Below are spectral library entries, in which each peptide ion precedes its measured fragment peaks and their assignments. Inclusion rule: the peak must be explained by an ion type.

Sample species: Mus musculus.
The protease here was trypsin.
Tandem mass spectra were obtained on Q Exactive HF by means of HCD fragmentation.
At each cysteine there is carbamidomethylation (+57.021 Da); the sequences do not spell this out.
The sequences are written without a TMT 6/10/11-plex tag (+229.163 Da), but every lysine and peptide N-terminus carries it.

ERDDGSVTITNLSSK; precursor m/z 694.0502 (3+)
230.170(100) [cleaved tag] / 550.340(75) [y3] / 463.308(48) [y2] / 376.275(47) [y1] / 536.267(20) [b8-H2O++] / 878.516(19) [y6] / 373.188(17) [b4++] / 663.424(16) [y4]
745.368(14) [b4] / 545.273(13) [b8++] / 445.215(12) [b6++] / 777.467(12) [y5] / 1089.536(11) [b8] / 1071.524(11) [b8-H2O] / 494.749(10) [b7++] / 315.674(10) [b3++]
Estimated probability: 99%

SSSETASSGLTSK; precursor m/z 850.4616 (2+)
230.170(100) [cleaved tag] / 620.310(24) [b4] / 376.275(18) [y1] / 721.356(17) [b5] / 564.358(14) [y3] / 317.203(13) [b1] / 734.462(12) [y5] / 404.235(11) [b2]
908.526(11) [y7] / 792.395(10) [b6] / 463.309(10) [y2] / 1023.482(9) [b9] / 592.314(9) [a4] / 879.424(9) [b7] / 463.271(8) [a3] / 764.399(8) [a6]
289.208(4) [a1] / 491.267(4) [b3] / 821.492(4) [y6] / 979.561(4) [y8] / 693.362(3) [a5] / 703.348(3) [b5-H2O] / 1005.471(3) [b9-H2O]
Estimated probability: 99%

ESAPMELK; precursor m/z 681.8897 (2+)
230.170(100) [cleaved tag] / 446.245(41) [b2] / 517.282(35) [b3] / 376.275(33) [y1] / 359.212(27) [b1] / 846.497(26) [y5] / 489.287(24) [a3] / 489.360(22) [y2]
331.217(19) [a1] / 358.143(16) [int. PME] / 874.416(12) [b6] / 745.376(12) [b5] / 618.403(11) [y3] / 418.250(9) [a2] / 1004.565(7) [y7] / 917.533(7) [y6]
201.106(6) [int. PM-CO] / 229.101(6) [int. PM] / 749.443(5) [y4] / 846.422(5) [a6]
Estimated probability: 99%